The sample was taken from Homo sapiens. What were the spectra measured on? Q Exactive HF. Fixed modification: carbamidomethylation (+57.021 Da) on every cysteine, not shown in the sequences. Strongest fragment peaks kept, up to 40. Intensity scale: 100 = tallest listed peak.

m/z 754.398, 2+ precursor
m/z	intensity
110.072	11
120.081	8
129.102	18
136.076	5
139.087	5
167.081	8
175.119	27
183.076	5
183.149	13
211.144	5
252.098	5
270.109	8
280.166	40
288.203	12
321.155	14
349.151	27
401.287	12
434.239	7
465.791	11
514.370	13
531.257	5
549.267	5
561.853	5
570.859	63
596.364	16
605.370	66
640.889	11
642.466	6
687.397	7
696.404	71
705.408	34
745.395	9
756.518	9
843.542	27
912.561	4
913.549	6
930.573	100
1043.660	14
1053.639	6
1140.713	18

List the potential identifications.
EAS(ph)PLSSNKLILR 99%

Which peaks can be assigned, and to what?
y1 175.12
y2 288.20
y3 401.29
y4 514.37
y5 642.47
y7 843.54
y8 930.57
y8++ 465.79
y9 1043.66
y10 1140.71
y10++ 570.86
y8-H2O 912.56
y8-NH3 913.55
y10-H2O++ 561.85
y11-H3PO4++ 605.37
y12-H3PO4++ 640.89
b2-H2O 183.08
b3-H3PO4 270.11
p-H3PO4++ 705.41
p-H2O++ 745.40
PL-CO internal 183.15
PL internal 211.14

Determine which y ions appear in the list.
y1, y2, y3, y4, y5, y7, y8, y9 and y10.